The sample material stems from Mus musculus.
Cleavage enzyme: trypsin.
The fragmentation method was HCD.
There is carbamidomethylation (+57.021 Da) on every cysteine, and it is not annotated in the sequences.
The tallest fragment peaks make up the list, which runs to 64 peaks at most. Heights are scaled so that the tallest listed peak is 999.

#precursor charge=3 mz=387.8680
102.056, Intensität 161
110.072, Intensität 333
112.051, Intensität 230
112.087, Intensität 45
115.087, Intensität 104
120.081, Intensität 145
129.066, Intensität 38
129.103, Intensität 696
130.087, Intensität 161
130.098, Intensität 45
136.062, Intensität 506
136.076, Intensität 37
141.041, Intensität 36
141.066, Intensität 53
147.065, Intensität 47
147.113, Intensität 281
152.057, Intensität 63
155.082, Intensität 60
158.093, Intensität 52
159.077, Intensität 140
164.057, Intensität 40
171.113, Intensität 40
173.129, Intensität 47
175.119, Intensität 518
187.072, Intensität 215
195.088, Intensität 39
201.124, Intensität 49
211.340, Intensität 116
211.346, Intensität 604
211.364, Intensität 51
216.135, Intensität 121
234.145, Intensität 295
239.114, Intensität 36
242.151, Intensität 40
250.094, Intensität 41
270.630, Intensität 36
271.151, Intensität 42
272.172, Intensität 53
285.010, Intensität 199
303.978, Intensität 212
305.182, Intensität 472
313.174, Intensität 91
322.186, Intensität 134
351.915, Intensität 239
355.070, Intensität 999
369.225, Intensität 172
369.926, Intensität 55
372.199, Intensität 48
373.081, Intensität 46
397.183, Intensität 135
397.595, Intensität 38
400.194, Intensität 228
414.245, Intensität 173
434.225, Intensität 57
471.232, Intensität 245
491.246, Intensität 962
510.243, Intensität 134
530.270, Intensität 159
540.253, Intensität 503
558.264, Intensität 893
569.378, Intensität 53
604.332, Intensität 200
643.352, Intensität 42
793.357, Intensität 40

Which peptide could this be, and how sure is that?
NREASLGEASK, high, 99%

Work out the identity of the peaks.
{"y1": 147.113, "y2": 234.145, "y3": 305.182, "y4": 434.225, "y5": 491.246, "y6": 604.332, "b2": 271.151, "b3": 400.194, "b4": 471.232, "b5": 558.264, "y1-H2O": 129.103, "y1-NH3": 130.087, "y2-H2O": 216.135, "b5-H2O": 540.253, "b5-H2O++": 270.630, "a3": 372.199, "a5": 530.270, "imm E": 102.056, "imm R-NH3": 112.087}

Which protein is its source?
Spectrin beta chain, non-erythrocytic 1 (Sptbn1, Q62261), residues 1053 to 1063.

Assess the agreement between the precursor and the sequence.
The error is +3.1 ppm, given a calculated m/z of 387.8668.

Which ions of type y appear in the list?
y1, y2, y3, y4, y5 and y6.

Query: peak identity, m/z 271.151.
That's b2 at m/z 271.151, in other words the first 2 residues (NR), charge 1+.